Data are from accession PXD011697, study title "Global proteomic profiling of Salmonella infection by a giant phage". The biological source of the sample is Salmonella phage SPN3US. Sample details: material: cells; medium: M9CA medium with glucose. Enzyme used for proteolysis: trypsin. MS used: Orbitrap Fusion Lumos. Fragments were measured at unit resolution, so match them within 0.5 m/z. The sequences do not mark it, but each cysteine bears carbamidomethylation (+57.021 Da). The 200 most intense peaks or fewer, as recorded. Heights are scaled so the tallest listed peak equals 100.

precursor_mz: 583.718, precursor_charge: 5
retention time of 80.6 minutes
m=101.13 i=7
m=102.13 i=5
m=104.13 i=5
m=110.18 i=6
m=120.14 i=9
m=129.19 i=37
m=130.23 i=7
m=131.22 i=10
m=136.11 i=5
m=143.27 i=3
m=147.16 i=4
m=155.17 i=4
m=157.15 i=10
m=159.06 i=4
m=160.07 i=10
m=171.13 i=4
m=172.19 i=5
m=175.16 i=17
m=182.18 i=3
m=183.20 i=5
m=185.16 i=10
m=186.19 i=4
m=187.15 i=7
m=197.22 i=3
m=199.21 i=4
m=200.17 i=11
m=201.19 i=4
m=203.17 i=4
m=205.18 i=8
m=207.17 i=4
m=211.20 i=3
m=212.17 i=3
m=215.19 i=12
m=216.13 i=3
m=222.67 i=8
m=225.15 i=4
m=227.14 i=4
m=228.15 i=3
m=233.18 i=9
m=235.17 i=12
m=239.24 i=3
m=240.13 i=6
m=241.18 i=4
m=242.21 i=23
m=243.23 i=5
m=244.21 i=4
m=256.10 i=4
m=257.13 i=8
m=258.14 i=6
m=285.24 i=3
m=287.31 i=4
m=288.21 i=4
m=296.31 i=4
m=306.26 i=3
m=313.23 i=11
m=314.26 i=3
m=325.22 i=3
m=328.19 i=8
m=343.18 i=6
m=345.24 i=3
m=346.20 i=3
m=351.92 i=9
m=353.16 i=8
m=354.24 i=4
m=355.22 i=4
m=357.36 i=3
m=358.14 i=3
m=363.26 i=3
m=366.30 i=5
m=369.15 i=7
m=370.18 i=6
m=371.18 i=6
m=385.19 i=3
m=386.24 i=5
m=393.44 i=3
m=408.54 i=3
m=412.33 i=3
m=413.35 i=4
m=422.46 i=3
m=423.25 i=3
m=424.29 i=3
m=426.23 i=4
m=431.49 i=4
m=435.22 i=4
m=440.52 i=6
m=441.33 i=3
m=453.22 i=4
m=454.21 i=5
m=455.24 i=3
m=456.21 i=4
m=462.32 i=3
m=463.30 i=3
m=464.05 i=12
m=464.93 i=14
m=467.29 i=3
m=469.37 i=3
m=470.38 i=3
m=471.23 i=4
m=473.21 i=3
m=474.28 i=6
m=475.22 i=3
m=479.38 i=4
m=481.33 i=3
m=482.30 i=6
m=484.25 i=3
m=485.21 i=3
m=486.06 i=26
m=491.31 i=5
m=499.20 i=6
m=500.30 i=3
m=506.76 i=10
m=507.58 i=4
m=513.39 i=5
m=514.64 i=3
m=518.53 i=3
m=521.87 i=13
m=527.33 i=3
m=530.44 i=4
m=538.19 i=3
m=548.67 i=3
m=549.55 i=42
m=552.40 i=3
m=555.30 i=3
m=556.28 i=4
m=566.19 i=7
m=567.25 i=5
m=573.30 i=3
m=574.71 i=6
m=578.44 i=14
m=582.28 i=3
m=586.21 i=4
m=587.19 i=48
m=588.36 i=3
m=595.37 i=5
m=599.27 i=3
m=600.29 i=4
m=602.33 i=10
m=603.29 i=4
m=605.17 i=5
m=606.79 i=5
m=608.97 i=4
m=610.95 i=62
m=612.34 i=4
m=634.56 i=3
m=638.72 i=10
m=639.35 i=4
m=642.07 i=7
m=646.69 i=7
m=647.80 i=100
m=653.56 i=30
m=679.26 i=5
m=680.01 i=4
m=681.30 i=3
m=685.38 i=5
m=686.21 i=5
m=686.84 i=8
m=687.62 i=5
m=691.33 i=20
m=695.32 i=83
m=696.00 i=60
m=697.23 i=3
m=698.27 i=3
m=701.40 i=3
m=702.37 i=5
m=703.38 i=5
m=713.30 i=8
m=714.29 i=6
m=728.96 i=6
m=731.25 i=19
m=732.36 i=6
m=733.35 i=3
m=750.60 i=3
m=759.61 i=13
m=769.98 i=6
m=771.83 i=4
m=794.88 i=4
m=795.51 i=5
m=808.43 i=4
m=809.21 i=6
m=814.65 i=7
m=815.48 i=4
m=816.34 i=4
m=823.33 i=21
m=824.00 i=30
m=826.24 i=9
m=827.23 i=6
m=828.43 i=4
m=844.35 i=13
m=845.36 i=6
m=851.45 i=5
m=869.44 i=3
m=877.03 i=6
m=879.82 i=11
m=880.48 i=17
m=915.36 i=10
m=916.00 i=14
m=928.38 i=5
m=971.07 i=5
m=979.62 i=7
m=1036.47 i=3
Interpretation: MTLQQEIIQALGAKPHINPEEEIRR (confidence 0.99)
Mods: none
Monoisotopic mass: 2913.5495 Da
Intensity explained: 34%
Neutral mass: 2913.554 Da
Order not fixed by the main ion series: M1-T2, G12-A13, K14-H16, P19-E20, I23-R24
Fragment ions: y1 (175.16), a2 (205.18), y3++ (222.67), b2 (233.18), y2-H2O (313.23), b3-H2O (328.19), b3 (346.20), y5++ (351.92), y7++ (464.93), y12+++ (506.76), y8++ (521.87), y14+++ (549.55), y4 (573.30), y9++ (578.44), y15+++ (587.19), b5 (602.33), b5 isotope (603.29), y16+++ (610.95), y17+++ (653.56), y18+++ (691.33), y11++ or b19+++ (695.32), y5 (702.37), b6-H2O (713.30), b6 (731.25), b6 isotope (732.36), y12++ (759.61), y14++ (823.33), b7 (844.35), b7 isotope (845.36), y15++ (879.82), y16++ (916.00)